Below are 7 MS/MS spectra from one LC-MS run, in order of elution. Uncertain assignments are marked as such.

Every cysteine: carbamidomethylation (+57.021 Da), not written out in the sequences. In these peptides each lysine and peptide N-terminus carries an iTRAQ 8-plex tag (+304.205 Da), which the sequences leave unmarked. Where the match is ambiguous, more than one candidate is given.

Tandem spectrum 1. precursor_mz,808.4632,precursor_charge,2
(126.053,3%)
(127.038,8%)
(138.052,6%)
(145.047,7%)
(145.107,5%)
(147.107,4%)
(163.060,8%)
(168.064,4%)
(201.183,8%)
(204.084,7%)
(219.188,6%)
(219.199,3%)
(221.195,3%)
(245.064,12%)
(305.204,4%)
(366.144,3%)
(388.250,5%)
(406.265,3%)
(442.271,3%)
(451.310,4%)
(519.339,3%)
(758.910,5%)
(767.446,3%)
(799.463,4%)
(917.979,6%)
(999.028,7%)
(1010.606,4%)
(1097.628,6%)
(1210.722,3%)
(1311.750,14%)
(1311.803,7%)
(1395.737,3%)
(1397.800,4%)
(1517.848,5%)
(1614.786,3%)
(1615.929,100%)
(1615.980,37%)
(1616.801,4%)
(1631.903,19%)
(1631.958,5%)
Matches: {"TISGSVTGGTK": "90%"}
Fragment annotation:
(126.053,3%) (unassigned)
(127.038,8%) (unassigned)
(138.052,6%) (unassigned)
(145.047,7%) (unassigned)
(145.107,5%) (unassigned)
(147.107,4%) (unassigned)
(163.060,8%) (unassigned)
(168.064,4%) (unassigned)
(201.183,8%) (unassigned)
(204.084,7%) (unassigned)
(219.188,6%) (unassigned)
(219.199,3%) (unassigned)
(221.195,3%) (unassigned)
(245.064,12%) (unassigned)
(305.204,4%) (unassigned)
(366.144,3%) (unassigned)
(388.250,5%) (unassigned)
(406.265,3%) (b1)
(442.271,3%) (unassigned)
(451.310,4%) (y1)
(519.339,3%) (b2)
(758.910,5%) (unassigned)
(767.446,3%) (y5)
(799.463,4%) (prec-H2O++)
(917.979,6%) (unassigned)
(999.028,7%) (unassigned)
(1010.606,4%) (unassigned)
(1097.628,6%) (y9)
(1210.722,3%) (unassigned)
(1311.750,14%) (unassigned)
(1311.803,7%) (unassigned)
(1395.737,3%) (unassigned)
(1397.800,4%) (unassigned)
(1517.848,5%) (unassigned)
(1614.786,3%) (unassigned)
(1615.929,100%) (prec)
(1615.980,37%) (unassigned)
(1616.801,4%) (unassigned)
(1631.903,19%) (unassigned)
(1631.958,5%) (unassigned)

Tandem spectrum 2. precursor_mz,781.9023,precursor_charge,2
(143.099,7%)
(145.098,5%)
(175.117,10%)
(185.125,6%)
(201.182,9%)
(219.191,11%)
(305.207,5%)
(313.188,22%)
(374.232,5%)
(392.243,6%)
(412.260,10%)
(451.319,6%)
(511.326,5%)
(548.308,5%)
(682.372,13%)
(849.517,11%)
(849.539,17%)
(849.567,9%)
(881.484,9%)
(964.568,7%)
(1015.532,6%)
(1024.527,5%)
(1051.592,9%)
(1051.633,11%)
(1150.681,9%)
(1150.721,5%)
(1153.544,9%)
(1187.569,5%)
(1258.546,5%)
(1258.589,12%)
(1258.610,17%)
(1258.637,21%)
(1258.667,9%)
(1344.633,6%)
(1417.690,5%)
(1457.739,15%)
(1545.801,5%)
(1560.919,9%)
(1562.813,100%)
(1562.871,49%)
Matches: {"SFNLDEGHALR": "90%"}
Fragment annotation:
(143.099,7%) (unassigned)
(145.098,5%) (unassigned)
(175.117,10%) (y1)
(185.125,6%) (unassigned)
(201.182,9%) (unassigned)
(219.191,11%) (unassigned)
(305.207,5%) (unassigned)
(313.188,22%) (unassigned)
(374.232,5%) (unassigned)
(392.243,6%) (b1)
(412.260,10%) (unassigned)
(451.319,6%) (unassigned)
(511.326,5%) (a2)
(548.308,5%) (unassigned)
(682.372,13%) (y6)
(849.517,11%) (unassigned)
(849.539,17%) (unassigned)
(849.567,9%) (unassigned)
(881.484,9%) (b5)
(964.568,7%) (unassigned)
(1015.532,6%) (unassigned)
(1024.527,5%) (y9)
(1051.592,9%) (unassigned)
(1051.633,11%) (unassigned)
(1150.681,9%) (unassigned)
(1150.721,5%) (unassigned)
(1153.544,9%) (unassigned)
(1187.569,5%) (b8-NH3)
(1258.546,5%) (unassigned)
(1258.589,12%) (unassigned)
(1258.610,17%) (b9-NH3)
(1258.637,21%) (unassigned)
(1258.667,9%) (unassigned)
(1344.633,6%) (unassigned)
(1417.690,5%) (unassigned)
(1457.739,15%) (unassigned)
(1545.801,5%) (unassigned)
(1560.919,9%) (unassigned)
(1562.813,100%) (unassigned)
(1562.871,49%) (unassigned)

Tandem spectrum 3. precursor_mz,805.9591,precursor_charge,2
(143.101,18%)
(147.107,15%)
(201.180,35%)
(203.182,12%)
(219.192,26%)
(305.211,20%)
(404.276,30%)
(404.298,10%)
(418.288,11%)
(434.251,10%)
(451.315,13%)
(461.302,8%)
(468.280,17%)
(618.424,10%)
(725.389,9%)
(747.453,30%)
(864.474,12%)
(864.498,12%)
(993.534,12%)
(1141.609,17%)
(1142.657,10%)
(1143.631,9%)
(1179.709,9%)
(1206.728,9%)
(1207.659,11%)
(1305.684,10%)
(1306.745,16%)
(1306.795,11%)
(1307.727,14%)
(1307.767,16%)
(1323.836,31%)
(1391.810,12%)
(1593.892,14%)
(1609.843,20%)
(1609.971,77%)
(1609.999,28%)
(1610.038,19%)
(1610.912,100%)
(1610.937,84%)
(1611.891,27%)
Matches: {"VTIEPMQGK": "90%"}
Fragment annotation:
(143.101,18%) (unassigned)
(147.107,15%) (unassigned)
(201.180,35%) (unassigned)
(203.182,12%) (unassigned)
(219.192,26%) (unassigned)
(305.211,20%) (tag ion)
(404.276,30%) (b1)
(404.298,10%) (unassigned)
(418.288,11%) (unassigned)
(434.251,10%) (unassigned)
(451.315,13%) (y1)
(461.302,8%) (unassigned)
(468.280,17%) (unassigned)
(618.424,10%) (b3)
(725.389,9%) (unassigned)
(747.453,30%) (b4)
(864.474,12%) (unassigned)
(864.498,12%) (y5)
(993.534,12%) (y6)
(1141.609,17%) (unassigned)
(1142.657,10%) (unassigned)
(1143.631,9%) (unassigned)
(1179.709,9%) (unassigned)
(1206.728,9%) (unassigned)
(1207.659,11%) (y8)
(1305.684,10%) (unassigned)
(1306.745,16%) (unassigned)
(1306.795,11%) (unassigned)
(1307.727,14%) (unassigned)
(1307.767,16%) (unassigned)
(1323.836,31%) (unassigned)
(1391.810,12%) (unassigned)
(1593.892,14%) (unassigned)
(1609.843,20%) (unassigned)
(1609.971,77%) (unassigned)
(1609.999,28%) (unassigned)
(1610.038,19%) (unassigned)
(1610.912,100%) (unassigned)
(1610.937,84%) (prec)
(1611.891,27%) (unassigned)

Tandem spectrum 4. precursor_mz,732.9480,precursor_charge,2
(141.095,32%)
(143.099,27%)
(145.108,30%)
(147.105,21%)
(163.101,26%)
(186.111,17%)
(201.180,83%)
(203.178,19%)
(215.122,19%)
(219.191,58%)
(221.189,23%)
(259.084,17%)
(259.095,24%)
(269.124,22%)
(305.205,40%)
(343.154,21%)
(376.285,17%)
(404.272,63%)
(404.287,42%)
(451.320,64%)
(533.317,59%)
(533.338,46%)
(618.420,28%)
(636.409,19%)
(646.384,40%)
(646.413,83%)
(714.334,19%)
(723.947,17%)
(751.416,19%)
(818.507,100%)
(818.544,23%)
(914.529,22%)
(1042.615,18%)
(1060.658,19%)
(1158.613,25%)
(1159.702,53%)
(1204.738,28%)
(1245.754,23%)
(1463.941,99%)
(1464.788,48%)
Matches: {"VELPGNVK picked at isotope +1": "80%"}
Fragment annotation:
(141.095,32%) (unassigned)
(143.099,27%) (unassigned)
(145.108,30%) (unassigned)
(147.105,21%) (unassigned)
(163.101,26%) (unassigned)
(186.111,17%) (unassigned)
(201.180,83%) (unassigned)
(203.178,19%) (unassigned)
(215.122,19%) (unassigned)
(219.191,58%) (unassigned)
(221.189,23%) (unassigned)
(259.084,17%) (unassigned)
(259.095,24%) (unassigned)
(269.124,22%) (internal PGN)
(305.205,40%) (unassigned)
(343.154,21%) (unassigned)
(376.285,17%) (a1)
(404.272,63%) (unassigned)
(404.287,42%) (b1)
(451.320,64%) (y1)
(533.317,59%) (unassigned)
(533.338,46%) (unassigned)
(618.420,28%) (a3)
(636.409,19%) (unassigned)
(646.384,40%) (unassigned)
(646.413,83%) (b3)
(714.334,19%) (unassigned)
(723.947,17%) (prec-NH3++)
(751.416,19%) (unassigned)
(818.507,100%) (y5)
(818.544,23%) (unassigned)
(914.529,22%) (b6)
(1042.615,18%) (y7-H2O)
(1060.658,19%) (unassigned)
(1158.613,25%) (unassigned)
(1159.702,53%) (unassigned)
(1204.738,28%) (unassigned)
(1245.754,23%) (unassigned)
(1463.941,99%) (unassigned)
(1464.788,48%) (unassigned)

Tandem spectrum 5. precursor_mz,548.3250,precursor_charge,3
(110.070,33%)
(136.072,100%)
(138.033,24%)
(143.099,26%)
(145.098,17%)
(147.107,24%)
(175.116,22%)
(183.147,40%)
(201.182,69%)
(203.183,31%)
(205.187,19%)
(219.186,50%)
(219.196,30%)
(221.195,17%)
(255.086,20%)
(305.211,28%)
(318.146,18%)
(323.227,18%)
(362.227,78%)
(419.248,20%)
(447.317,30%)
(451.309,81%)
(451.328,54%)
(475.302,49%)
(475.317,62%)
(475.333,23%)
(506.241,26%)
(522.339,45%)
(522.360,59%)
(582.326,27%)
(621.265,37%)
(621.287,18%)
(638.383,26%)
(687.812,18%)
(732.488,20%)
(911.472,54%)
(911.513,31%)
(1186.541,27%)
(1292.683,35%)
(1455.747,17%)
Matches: {"GLYGTDPLAK": "99%"}
Fragment annotation:
(110.070,33%) (unassigned)
(136.072,100%) (unassigned)
(138.033,24%) (unassigned)
(143.099,26%) (unassigned)
(145.098,17%) (unassigned)
(147.107,24%) (unassigned)
(175.116,22%) (unassigned)
(183.147,40%) (unassigned)
(201.182,69%) (unassigned)
(203.183,31%) (unassigned)
(205.187,19%) (unassigned)
(219.186,50%) (unassigned)
(219.196,30%) (unassigned)
(221.195,17%) (unassigned)
(255.086,20%) (unassigned)
(305.211,28%) (tag ion)
(318.146,18%) (unassigned)
(323.227,18%) (unassigned)
(362.227,78%) (b1)
(419.248,20%) (unassigned)
(447.317,30%) (a2)
(451.309,81%) (unassigned)
(451.328,54%) (unassigned)
(475.302,49%) (unassigned)
(475.317,62%) (b2)
(475.333,23%) (unassigned)
(506.241,26%) (unassigned)
(522.339,45%) (unassigned)
(522.360,59%) (y2)
(582.326,27%) (unassigned)
(621.265,37%) (unassigned)
(621.287,18%) (unassigned)
(638.383,26%) (b3)
(687.812,18%) (unassigned)
(732.488,20%) (y4)
(911.472,54%) (b6)
(911.513,31%) (unassigned)
(1186.541,27%) (unassigned)
(1292.683,35%) (unassigned)
(1455.747,17%) (unassigned)

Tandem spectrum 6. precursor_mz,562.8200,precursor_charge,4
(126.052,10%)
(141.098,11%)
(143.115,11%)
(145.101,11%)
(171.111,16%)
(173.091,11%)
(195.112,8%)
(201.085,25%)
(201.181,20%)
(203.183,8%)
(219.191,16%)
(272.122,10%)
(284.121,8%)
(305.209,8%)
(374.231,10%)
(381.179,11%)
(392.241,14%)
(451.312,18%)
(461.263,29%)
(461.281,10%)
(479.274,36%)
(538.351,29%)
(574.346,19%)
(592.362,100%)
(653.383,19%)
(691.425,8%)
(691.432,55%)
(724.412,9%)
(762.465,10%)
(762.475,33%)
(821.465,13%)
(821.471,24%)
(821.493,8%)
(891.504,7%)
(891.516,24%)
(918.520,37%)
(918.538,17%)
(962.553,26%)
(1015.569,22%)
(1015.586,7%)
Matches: {"SSLVAEAVATPPPADSK": "99%"}
Fragment annotation:
(126.052,10%) (unassigned)
(141.098,11%) (unassigned)
(143.115,11%) (unassigned)
(145.101,11%) (unassigned)
(171.111,16%) (internal VA)
(173.091,11%) (internal AT)
(195.112,8%) (internal PP)
(201.085,25%) (internal AE)
(201.181,20%) (unassigned)
(203.183,8%) (unassigned)
(219.191,16%) (unassigned)
(272.122,10%) (internal AEA)
(284.121,8%) (internal PAD)
(305.209,8%) (unassigned)
(374.231,10%) (unassigned)
(381.179,11%) (internal PPAD)
(392.241,14%) (b1)
(451.312,18%) (y1)
(461.263,29%) (b2-H2O)
(461.281,10%) (unassigned)
(479.274,36%) (b2)
(538.351,29%) (y2)
(574.346,19%) (b3-H2O)
(592.362,100%) (b3)
(653.383,19%) (y3)
(691.425,8%) (unassigned)
(691.432,55%) (b4)
(724.412,9%) (y4)
(762.465,10%) (b5)
(762.475,33%) (unassigned)
(821.465,13%) (y5)
(821.471,24%) (unassigned)
(821.493,8%) (unassigned)
(891.504,7%) (b6)
(891.516,24%) (unassigned)
(918.520,37%) (y6)
(918.538,17%) (unassigned)
(962.553,26%) (b7)
(1015.569,22%) (y7)
(1015.586,7%) (unassigned)

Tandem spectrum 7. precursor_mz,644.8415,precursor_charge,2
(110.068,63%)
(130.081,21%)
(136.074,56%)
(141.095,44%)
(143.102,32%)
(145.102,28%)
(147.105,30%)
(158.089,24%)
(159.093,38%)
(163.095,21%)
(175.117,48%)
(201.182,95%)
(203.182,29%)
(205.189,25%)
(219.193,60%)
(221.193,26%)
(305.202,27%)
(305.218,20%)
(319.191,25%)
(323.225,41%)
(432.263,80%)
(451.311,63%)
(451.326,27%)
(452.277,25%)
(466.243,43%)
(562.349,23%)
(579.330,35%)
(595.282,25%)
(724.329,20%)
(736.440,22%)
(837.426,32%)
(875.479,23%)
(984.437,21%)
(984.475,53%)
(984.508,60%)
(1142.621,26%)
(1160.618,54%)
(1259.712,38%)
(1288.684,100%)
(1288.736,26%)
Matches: {"FIEESGFR": "90%"}
Fragment annotation:
(110.068,63%) (unassigned)
(130.081,21%) (unassigned)
(136.074,56%) (unassigned)
(141.095,44%) (unassigned)
(143.102,32%) (unassigned)
(145.102,28%) (unassigned)
(147.105,30%) (unassigned)
(158.089,24%) (y1-NH3)
(159.093,38%) (unassigned)
(163.095,21%) (unassigned)
(175.117,48%) (y1)
(201.182,95%) (unassigned)
(203.182,29%) (unassigned)
(205.189,25%) (unassigned)
(219.193,60%) (unassigned)
(221.193,26%) (unassigned)
(305.202,27%) (unassigned)
(305.218,20%) (unassigned)
(319.191,25%) (unassigned)
(323.225,41%) (unassigned)
(432.263,80%) (unassigned)
(451.311,63%) (unassigned)
(451.326,27%) (unassigned)
(452.277,25%) (b1)
(466.243,43%) (y4)
(562.349,23%) (unassigned)
(579.330,35%) (unassigned)
(595.282,25%) (y5)
(724.329,20%) (y6)
(736.440,22%) (unassigned)
(837.426,32%) (y7)
(875.479,23%) (unassigned)
(984.437,21%) (unassigned)
(984.475,53%) (unassigned)
(984.508,60%) (unassigned)
(1142.621,26%) (unassigned)
(1160.618,54%) (unassigned)
(1259.712,38%) (unassigned)
(1288.684,100%) (prec)
(1288.736,26%) (unassigned)

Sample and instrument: Taxonomy: Arachis hypogaea. Conditions of this sample: run type: fraction series; material: shell; extract: high-pH reversed-phase peptide fraction; itraq channels: mixed treatment conditions. Proteolytic enzyme: trypsin. Acquisition was done on TripleTOF 5600.